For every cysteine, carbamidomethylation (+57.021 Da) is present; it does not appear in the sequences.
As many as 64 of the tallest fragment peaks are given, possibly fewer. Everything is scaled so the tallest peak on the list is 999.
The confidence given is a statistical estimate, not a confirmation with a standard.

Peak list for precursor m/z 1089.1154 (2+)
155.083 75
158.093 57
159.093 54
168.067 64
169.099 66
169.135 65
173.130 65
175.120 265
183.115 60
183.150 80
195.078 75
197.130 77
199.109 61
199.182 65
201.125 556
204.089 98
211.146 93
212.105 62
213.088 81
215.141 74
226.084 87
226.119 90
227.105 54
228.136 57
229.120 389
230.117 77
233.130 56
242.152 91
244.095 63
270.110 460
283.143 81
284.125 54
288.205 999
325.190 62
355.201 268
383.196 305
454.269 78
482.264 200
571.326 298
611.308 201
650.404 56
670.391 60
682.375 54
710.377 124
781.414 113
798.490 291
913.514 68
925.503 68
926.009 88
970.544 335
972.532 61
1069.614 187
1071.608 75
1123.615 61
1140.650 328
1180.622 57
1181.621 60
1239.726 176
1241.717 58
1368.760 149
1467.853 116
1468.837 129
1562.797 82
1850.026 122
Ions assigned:
175.120	y1
288.205	y2
571.326	y5
670.391	y6
798.490	y7
913.514	y8
970.544	y9
1069.614	y10
1140.650	y11
1239.726	y12
1368.760	y13
1850.026	y18
925.503	y18(2+)
229.120	b2
482.264	b5
710.377	b7
158.093	y1-NH3
1123.615	y11-NH3
201.125	a2
454.269	a5
155.083	int. PG
169.099	int. PA
169.135	int. VP-CO
197.130	int. VP
228.136	int. AVG
270.110	int. PGD
284.125	int. PAD
383.196	int. PGDI
611.308	int. PGDIVE
926.009	y18(2+)+i
Sequences that fit:
1. DIVPGDIVEVAVGDKVPADIR | 85%
2. DIVPGDIVEVAVGDKVPADLR | 10%
Chemical formula: C96H161N25O32
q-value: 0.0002
Measured neutral mass: 2176.216 Da
Residues whose order the peaks leave open: D1-I2, P4-G5, D6-I7, P17-D19

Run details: The study covers Rattus norvegicus and Cavia porcellus. Recorded for this sample: run type: fraction series; material: cochlea (whole tissue); health: healthy; extract: SDS-PAGE in-gel trypsin digest; fraction: gel slice 2. The peptides come from proteins digested with trypsin. The mass spectrometer used was Q Exactive, with HCD as the fragmentation method.